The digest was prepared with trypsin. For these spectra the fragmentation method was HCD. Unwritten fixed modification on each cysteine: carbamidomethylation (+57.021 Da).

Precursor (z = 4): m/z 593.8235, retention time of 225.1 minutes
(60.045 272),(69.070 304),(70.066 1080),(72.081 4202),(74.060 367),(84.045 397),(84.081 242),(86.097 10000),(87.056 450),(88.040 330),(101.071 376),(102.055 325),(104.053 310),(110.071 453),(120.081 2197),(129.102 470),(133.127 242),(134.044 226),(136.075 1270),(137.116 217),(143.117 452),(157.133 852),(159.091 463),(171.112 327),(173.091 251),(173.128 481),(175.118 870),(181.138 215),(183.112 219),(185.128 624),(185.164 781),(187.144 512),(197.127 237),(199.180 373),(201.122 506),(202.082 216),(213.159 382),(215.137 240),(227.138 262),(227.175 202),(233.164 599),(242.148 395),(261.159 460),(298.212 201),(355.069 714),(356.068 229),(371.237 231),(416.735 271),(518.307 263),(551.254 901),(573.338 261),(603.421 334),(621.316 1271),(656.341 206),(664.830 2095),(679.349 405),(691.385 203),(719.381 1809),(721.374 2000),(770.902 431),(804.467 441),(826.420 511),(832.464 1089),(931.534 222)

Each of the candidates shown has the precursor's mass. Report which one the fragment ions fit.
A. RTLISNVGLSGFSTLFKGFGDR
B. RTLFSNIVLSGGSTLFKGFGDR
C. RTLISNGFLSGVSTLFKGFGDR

The peptide is RTLFSNIVLSGGSTLFKGFGDR (B). Matched b and y ions: 5 for A, 14 for B and 5 for C.

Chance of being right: 99%
Assigned peaks: 60.045 imm(S), 72.081 imm(V), 74.060 imm(T), 84.081 imm(K-NH3), 86.097 imm(L/I), 87.056 imm(N), 88.040 imm(D), 120.081 imm(F), 173.128 int LS-CO, 175.118 y1, 183.112 int LS-H2O, 185.164 int IV-CO, 187.144 int TL-CO, 197.127 int TL-H2O, 201.122 int LS, 202.082 int SN, 213.159 int IV, 215.137 int TL, 233.164 int LF-CO, 261.159 int LF, 371.237 b3, 416.735 b7^2+, 518.307 b4, 551.254 y5, 621.316 y12^2+, 664.830 y13^2+, 679.349 y6, 691.385 a6, 719.381 b6, 721.374 y14^2+, 770.902 y15^2+, 804.467 a7, 826.420 y7, 832.464 b7, 931.534 b8